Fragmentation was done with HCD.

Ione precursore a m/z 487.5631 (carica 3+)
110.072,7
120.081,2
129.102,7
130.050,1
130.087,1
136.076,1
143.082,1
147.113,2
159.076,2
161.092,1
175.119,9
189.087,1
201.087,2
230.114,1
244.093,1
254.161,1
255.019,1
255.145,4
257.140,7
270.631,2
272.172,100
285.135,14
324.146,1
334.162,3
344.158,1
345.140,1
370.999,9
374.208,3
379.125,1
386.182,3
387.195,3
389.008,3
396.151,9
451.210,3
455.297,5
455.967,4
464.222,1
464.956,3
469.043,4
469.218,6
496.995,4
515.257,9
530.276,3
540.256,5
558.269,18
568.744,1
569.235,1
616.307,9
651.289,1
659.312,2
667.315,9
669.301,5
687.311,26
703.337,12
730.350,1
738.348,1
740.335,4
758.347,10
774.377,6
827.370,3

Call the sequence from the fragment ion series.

The uncharged mass of the precursor at m/z 487.5631 (3+) is 1459.667 Da.

Reading from the C-terminal end, the y series starts at water plus a proton (19.018):
y1 175.119: +156.101 = R
y2 272.172: +97.053 = P
y3 387.195: +115.023 = D
y4 515.257: +128.062 = Q
y5 616.307: +101.050 = T
y6 703.337: +87.030 = S
y7 774.377: +71.040 = A
Remainder from the last y ion to MH+: 686.30 = an unread stretch

b ions: N-terminus first, starting mass one proton (1.007):
b2 285.135: +284.128 = a gap (could be F + H, in either order)
b3 386.182: +101.047 = T
b5 558.269: +172.087 = a gap (could be A + T, in either order)
b6 687.311: +129.042 = E
b7 758.347: +71.036 = A

So far the sequence reads [284.128]T[172.087]EASTQDPR, with masses in place of the unread parts.

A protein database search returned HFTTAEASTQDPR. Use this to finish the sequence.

The gap of 284.128 is HF, calculated 284.127.
The gap of 172.087 is TA, calculated 172.085.
Whole peptide: calculated 1459.669 Da, measured 1459.667.

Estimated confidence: very high, 99%
Labelled peaks: 175.12 (y1+); 272.17 (y2+); 387.20 (y3+); 515.26 (y4+); 616.31 (y5+); 703.34 (y6+); 774.38 (y7+); 285.14 (b2+); 386.18 (b3+); 558.27 (b5+); 687.31 (b6+); 344.16 (b6++); 758.35 (b7+); 254.16 (y2-H2O+); 255.15 (y2-NH3+); 469.22 (b4-H2O+); 540.26 (b5-H2O+); 270.63 (b5-H2O++); 669.30 (b6-H2O+); 740.34 (b7-H2O+); 827.37 (b8-H2O+); 257.14 (a2+); 530.28 (a5+); 659.31 (a6+); 730.35 (a7+); 159.08 (internal AS); 161.09 (internal ST-CO); 189.09 (internal ST); 201.09 (internal AE); 230.11 (internal TQ); 244.09 (internal QD); 345.14 (internal TQD); 110.07 (immonium H); 120.08 (immonium F)